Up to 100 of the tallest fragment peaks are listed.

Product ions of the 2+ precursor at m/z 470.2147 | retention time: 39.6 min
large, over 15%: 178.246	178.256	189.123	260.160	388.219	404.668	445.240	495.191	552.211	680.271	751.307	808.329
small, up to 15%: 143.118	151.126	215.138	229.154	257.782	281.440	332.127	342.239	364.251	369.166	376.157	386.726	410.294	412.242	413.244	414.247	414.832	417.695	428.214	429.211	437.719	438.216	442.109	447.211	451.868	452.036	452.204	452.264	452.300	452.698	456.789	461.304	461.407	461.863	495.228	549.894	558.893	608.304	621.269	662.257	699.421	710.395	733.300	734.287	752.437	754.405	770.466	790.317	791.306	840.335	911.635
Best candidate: SPM(ox)YGQAGL (99%)
Elemental formula: C40H62N10O14S | Mass error: -2.0 ppm | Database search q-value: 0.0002 | Residues the ladder does not order: S1-M3
Peak identities: 189.123 [y2] | 260.160 [y3] | 388.219 [y4] | 445.240 [y5] | 608.304 [y6] | 332.127 [b3] | 495.191 [b4] | 552.211 [b5] | 680.271 [b6] | 751.307 [b7] | 808.329 [b8] | 428.214 [y5-NH3] | 662.257 [b6-H2O] | 733.300 [b7-H2O] | 734.287 [b7-NH3] | 790.317 [b8-H2O] | 791.306 [b8-NH3] | 438.216 [prec-CH4SO^2+]

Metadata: Sample organism: Homo sapiens. Sample conditions: strain: JY cell line. Keep in mind that nobody digested this sample with a protease before measuring it. Fragmented using CID.